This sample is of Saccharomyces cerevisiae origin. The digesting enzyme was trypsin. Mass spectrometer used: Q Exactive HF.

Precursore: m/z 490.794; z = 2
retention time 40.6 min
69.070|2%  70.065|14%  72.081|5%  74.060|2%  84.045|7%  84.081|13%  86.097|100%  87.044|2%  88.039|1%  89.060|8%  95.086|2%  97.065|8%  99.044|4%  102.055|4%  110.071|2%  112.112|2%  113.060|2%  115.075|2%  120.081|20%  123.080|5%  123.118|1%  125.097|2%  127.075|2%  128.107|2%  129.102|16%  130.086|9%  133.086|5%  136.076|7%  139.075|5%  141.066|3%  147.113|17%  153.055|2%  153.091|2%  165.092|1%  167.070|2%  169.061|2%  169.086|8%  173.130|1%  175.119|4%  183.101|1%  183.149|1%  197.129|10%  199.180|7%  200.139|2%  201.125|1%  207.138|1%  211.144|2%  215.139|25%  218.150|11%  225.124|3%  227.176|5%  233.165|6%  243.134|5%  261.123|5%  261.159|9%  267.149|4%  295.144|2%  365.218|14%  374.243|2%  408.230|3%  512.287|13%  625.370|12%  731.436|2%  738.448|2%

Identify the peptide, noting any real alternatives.
ELILFFAK
Estimated probability: 0.99

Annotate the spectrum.
immonium E-H2O at 84.045, immonium K-NH3 at 84.081, immonium L/I at 86.097, a1 at 102.055, immonium F at 120.081, y1-H2O at 129.102, y1-NH3 at 130.086, y1 at 147.113, internal-LI-CO at 199.180, y2-H2O at 200.139, y2-NH3 at 201.125, a2 at 215.139, y2 at 218.150, b2-H2O at 225.124, internal-LI at 227.176, internal-LF-CO at 233.165, b2 at 243.134, internal-LF at 261.159, internal-FF-CO at 267.149, internal-FF at 295.144, y3 at 365.218, internal-ILF at 374.243, internal-LFF at 408.230, y4 at 512.287, y5 at 625.370, y6 at 738.448

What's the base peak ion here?
The identity of the m/z 86.097 peak is immonium L/I: the immonium ion of leucine or isoleucine.

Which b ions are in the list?
b2.

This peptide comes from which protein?
Negative regulator of sporulation MDS3 (MDS3, P53094), residues 76 to 83.